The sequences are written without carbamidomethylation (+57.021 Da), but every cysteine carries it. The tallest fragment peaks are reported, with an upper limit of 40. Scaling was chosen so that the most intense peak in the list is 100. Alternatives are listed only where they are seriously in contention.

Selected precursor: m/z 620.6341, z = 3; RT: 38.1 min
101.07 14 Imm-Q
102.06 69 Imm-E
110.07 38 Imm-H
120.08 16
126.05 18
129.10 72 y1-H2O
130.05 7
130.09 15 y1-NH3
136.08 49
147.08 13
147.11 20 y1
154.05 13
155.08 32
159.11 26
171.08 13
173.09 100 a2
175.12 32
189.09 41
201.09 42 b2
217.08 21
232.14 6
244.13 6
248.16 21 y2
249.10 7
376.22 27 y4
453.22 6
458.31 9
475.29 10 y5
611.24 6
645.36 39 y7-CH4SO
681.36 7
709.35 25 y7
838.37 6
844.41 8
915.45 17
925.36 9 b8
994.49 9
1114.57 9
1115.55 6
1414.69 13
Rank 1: AETDQHENLLSM[Oxidation]VGATK, strong, 90%
Monoisotopic mass: 1858.8731 Da
Matched intensity: 56%
Backbone bonds with an ion: 7 of 16
Precursor neutral mass: 1858.880 Da
Residues whose order the peaks leave open: A1-E2, T3-N8, S11-M12, G14-A15
Looks chimeric with: SENDGDKAQAYETLYR (3+), giving y1 175.12, b2 217.08, y5 681.36, y6 844.41, y7 915.45, y12 1414.69

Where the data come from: Sample conditions: material: cell pellet. Proteins were cut into peptides with trypsin. Mass spectrometer: Q Exactive.